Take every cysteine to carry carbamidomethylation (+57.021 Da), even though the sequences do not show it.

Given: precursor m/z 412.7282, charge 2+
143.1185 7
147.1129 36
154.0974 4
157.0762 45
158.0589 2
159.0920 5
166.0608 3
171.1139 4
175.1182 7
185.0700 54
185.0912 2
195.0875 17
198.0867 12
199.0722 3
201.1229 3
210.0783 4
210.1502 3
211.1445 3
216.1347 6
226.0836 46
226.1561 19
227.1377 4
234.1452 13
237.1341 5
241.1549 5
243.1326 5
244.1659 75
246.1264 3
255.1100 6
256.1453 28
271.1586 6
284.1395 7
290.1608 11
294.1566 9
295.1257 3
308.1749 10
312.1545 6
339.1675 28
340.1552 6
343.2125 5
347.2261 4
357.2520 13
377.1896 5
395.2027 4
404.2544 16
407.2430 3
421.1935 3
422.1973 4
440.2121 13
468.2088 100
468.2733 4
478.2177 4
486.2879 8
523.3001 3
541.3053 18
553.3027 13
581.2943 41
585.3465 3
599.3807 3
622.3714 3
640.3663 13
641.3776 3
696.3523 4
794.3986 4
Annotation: 468.2088: b4, 244.1659: y2, 226.0836: b2, 581.2943: b5, 147.1129: y1, 339.1675: b3, 226.1561: y2-H2O, 553.3027: a5, 440.2121: a4, 357.2520: y3, 198.0867: a2, 486.2879: y4, 243.1326: int. LE, 227.1377: y2-NH3, 211.1445: int. LP, 599.3807: y5
Rank 1: QD(-18.01)LELPK (0.85)
Mods: dehydration on D2
Monoisotopic mass: 823.4440 Da
Mass error: -2.6 ppm
Intensity explained: 52%
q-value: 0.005
Source protein: Glycodelin (PAEP, P09466)
Protein's organism: Homo sapiens
Observed mass: 823.442 Da
Residues the ladder does not order: Q1-D2

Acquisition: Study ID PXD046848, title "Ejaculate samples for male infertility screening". The sample was prepared from Homo sapiens. For digestion, trypsin was used. Instrument for these spectra: Q Exactive HF.